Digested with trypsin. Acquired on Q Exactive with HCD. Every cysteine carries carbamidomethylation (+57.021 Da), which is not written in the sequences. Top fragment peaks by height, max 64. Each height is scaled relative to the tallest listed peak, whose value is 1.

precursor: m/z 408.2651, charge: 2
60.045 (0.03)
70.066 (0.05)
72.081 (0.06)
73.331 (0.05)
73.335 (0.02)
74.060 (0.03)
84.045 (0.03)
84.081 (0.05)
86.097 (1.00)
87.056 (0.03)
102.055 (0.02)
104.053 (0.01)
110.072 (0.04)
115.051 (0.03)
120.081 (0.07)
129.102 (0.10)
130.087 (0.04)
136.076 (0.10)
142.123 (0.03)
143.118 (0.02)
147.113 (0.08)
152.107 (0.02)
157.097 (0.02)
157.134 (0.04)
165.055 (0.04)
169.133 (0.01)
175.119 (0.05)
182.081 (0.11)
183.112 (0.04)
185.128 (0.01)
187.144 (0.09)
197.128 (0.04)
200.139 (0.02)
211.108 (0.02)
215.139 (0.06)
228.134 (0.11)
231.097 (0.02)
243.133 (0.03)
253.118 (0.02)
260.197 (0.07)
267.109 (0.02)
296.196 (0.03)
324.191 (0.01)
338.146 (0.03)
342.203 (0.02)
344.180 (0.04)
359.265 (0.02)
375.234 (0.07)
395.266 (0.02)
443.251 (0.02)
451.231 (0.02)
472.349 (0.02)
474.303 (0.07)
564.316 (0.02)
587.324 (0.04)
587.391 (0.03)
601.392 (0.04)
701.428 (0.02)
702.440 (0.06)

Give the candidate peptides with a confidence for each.
1. LTELVLK [high]

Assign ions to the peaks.
immonium L/I 86.097
y1-18 129.102
a2 187.144
y1 147.113
y2 260.197
b2 215.139
immonium V 72.081
y6 702.440
immonium K-17 84.081
y1-17 130.087
y5 601.392
b2-18 197.128
b3 344.180
int EL 243.133
immonium T 74.060
immonium E-18 84.045
immonium E 102.055
y3 359.265
y4 472.349
int ELV 342.203
int TE 231.097
int TELV 443.251
int ELV-18 324.191

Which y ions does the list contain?
y1, y2, y3, y4, y5 and y6.

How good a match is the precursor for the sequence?
The m/z should be 408.2655 in theory, so the error is -0.9 ppm.

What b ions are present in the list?
b2 and b3.

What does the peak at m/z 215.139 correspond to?
Peak at m/z 215.139, assigned b2: the first 2 residues (LT), charge 1+.